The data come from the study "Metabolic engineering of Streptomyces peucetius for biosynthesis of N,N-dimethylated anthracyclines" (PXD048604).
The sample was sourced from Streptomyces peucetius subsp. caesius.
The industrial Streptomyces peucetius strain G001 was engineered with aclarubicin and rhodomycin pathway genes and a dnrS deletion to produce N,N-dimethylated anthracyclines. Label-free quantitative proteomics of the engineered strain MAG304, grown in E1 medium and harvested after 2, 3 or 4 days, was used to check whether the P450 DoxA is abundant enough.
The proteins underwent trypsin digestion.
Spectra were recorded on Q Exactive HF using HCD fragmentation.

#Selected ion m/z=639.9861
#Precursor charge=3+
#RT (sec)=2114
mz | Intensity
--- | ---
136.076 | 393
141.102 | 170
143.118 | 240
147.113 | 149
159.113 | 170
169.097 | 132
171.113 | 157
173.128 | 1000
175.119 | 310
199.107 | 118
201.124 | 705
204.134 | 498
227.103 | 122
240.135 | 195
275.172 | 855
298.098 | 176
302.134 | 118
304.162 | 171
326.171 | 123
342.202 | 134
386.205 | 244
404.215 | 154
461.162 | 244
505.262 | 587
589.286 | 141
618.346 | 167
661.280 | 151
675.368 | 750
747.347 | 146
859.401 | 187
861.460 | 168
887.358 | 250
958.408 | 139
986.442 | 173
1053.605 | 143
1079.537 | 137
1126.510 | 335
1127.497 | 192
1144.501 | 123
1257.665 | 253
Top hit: VTYC(cam)HPEVASVGITEAK(cam) (moderate)
Precursor neutral mass: 1916.936 Da
Assignments:
204.134,y1
275.172,y2
404.215,y3
505.262,y4
618.346,y5
675.368,y6
1257.665,y12
201.124,b2
661.280,b5
986.442,b8
1144.501,b10
386.205,y3-H2O
1126.510,b10-H2O
173.128,a2
143.118,internal-VA-CO
171.113,internal-VA
199.107,internal-PE-CO
227.103,internal-PE
298.098,internal-C(cam)H
302.134,internal-TEA
326.171,internal-PEV
461.162,internal-YC(cam)H
136.076,imm. Y